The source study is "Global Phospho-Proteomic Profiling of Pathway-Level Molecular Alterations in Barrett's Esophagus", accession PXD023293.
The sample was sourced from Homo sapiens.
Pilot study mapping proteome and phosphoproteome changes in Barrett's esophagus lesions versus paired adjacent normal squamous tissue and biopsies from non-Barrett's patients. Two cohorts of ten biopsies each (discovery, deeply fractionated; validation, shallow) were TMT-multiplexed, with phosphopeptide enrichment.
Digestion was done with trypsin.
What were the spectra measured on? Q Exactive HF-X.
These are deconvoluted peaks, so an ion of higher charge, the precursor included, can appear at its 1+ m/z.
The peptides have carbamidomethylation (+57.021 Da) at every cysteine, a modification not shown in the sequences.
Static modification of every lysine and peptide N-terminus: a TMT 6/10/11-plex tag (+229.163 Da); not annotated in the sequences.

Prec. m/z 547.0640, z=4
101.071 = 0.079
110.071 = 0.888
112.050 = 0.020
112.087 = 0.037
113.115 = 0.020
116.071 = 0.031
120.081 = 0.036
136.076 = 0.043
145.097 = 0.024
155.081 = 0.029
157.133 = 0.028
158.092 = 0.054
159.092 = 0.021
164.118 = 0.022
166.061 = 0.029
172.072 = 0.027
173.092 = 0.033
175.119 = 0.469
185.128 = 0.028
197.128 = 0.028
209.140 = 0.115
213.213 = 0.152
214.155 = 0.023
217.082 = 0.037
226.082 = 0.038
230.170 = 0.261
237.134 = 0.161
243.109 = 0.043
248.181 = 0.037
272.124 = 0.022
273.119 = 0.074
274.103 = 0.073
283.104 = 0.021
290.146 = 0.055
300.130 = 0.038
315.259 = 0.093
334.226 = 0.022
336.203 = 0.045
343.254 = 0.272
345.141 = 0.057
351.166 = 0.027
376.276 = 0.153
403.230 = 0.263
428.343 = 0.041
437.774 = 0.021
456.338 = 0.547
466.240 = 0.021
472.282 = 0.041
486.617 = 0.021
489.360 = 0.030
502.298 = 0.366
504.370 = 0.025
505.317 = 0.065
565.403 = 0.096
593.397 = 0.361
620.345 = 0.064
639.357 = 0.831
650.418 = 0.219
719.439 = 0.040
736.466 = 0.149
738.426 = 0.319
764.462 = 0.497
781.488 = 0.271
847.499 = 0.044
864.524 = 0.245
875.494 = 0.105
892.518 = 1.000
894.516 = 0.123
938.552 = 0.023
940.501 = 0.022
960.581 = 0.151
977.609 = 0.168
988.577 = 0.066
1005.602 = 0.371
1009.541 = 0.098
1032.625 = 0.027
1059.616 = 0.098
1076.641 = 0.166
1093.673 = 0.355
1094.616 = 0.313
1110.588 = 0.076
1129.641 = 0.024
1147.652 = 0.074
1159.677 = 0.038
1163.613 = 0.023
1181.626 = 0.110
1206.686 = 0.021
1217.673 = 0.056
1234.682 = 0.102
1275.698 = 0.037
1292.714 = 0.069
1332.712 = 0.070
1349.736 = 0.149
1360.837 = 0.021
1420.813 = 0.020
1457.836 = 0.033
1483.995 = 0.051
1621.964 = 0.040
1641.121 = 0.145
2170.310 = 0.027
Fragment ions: 175.119: y1, 290.146: y2, 403.230: y3, 502.298: y4, 639.357: y5, 738.426: y6, 894.516: y8, 343.254: b1, 456.338: b2, 593.397: b3, 650.418: b4, 764.462: b5, 892.518: b6, 1005.602: b7, 1076.641: b8, 158.092: y1-NH3, 273.119: y2-NH3, 1163.613: y11-NH3, 875.494: b6-NH3, 988.577: b7-NH3, 1059.616: b8-NH3, 1159.677: b9-H2O, 315.259: a1, 428.343: a2, 565.403: a3, 736.466: a5, 864.524: a6, 977.609: a7, 145.097: int(AT-CO), 155.081: int(AT-H2O), 157.133: int(IA-CO), 172.072: int(GN), 173.092: int(AT), 185.128: int(IA), 209.140: int(VH-CO), 237.134: int(VH), 243.109: int(NQ), 300.130: int(GNQ), 336.203: int(VVH), 101.071: imm Q, 110.071: imm H, 112.087: imm R-NH3, 230.170: tag ion
Sequence: IIHGNQIATNGVVHVIDR
Confidence: confident
Modifications: only the fixed ones
Calculated mass: 2184.2330 Da
Error: -2.8 ppm
Share of listed intensity explained: 71%
Cleavages seen: 15 of 17
Protein: Periostin (POSTN, Q15063)
Taxon: Homo sapiens
Residues whose order the peaks leave open: T9-N10, G11-V12